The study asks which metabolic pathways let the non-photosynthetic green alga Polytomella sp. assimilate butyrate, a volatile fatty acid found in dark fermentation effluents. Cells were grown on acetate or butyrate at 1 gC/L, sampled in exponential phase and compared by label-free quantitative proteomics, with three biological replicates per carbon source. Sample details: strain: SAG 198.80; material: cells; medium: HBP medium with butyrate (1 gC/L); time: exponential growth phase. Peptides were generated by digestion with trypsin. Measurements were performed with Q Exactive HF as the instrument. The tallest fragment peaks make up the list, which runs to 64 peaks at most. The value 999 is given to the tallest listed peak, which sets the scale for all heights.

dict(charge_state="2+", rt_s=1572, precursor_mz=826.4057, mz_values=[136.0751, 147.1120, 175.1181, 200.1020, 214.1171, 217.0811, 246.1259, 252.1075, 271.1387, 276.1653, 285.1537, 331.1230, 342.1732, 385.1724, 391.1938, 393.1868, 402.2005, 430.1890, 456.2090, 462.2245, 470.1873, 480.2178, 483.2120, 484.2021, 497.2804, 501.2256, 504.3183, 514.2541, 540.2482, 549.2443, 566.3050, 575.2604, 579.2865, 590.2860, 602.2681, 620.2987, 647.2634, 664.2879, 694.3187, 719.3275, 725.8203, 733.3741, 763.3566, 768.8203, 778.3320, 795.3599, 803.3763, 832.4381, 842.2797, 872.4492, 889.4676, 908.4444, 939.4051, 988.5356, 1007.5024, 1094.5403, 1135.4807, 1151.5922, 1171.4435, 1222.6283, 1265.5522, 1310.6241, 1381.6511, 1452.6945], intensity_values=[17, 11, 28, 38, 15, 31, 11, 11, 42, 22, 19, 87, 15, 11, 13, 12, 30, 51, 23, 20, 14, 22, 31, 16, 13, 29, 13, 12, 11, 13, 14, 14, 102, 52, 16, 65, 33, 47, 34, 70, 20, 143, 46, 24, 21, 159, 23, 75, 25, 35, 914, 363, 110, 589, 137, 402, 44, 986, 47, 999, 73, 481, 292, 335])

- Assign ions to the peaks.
  1310.62  y12
1094.54  y10
908.44  y8
1452.69  y14
1381.65  y13
795.36  y7
1007.50  y9
579.29  y5
271.14  b3
200.10  b2
694.32  y6
175.12  y1
480.22  y4
778.33  y7-NH3
342.17  b4
393.19  y3
540.25  b6-H2O

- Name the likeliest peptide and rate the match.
  AQAASESVLTDVSMSR
Reliability: 0.99

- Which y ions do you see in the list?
  y1, y3, y4, y5, y6, y7, y8, y9, y10, y12, y13 and y14.

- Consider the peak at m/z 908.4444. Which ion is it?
  The peak at m/z 908.4444 comes from y8, that is, the last 8 residues (LTDVSMSR), charge 1+.